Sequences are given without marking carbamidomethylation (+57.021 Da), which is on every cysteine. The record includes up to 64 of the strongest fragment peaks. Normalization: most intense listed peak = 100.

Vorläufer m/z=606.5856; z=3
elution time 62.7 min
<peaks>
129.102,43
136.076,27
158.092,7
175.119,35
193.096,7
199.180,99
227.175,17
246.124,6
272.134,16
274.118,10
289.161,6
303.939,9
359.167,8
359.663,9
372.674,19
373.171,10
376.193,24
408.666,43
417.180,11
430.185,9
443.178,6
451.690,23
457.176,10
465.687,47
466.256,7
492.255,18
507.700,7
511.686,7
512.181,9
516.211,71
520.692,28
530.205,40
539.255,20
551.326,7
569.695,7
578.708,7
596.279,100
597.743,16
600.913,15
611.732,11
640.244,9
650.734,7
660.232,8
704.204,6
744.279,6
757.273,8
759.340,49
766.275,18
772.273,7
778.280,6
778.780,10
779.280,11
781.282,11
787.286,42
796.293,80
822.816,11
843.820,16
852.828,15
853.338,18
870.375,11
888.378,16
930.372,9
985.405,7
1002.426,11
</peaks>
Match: LISWYDNEYGYSNR + a calcium ion in place of two protons (+37.947 Da) (site open)
How sure: fairly high
Peak annotations: y(1) at 175.12; y(2) at 289.16; y(3) at 376.19; y(4) at 539.26; y(5) at 596.28; y(6) at 759.34; y(7) at 888.38; y(8) at 1002.43; y(12)^2 at 796.29; y(13)^2 at 852.83; b(2) at 227.18; b(7) at 930.37; y(1)-NH3 at 158.09; y(2)-NH3 at 272.13; y(3)-NH3 at 359.17; y(7)-H2O at 870.38; y(8)-NH3 at 985.41; y(9)-NH3^2 at 569.70; y(10)-H2O^2 at 650.73; y(12)-H2O^2 at 787.29; y(13)-H2O^2 at 843.82; a(2) at 199.18; prec-NH3^3 at 600.91; internal SW-CO at 246.12; internal SW at 274.12; immonium Y at 136.08

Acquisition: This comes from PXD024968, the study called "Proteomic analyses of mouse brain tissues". The material is from Mus musculus. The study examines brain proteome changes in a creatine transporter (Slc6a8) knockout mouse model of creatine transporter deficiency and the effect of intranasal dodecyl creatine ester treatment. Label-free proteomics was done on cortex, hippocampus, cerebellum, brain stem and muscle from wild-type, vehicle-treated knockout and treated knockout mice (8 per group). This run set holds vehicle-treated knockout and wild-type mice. Digestion enzyme: trypsin. Measured on Q Exactive HF (HCD).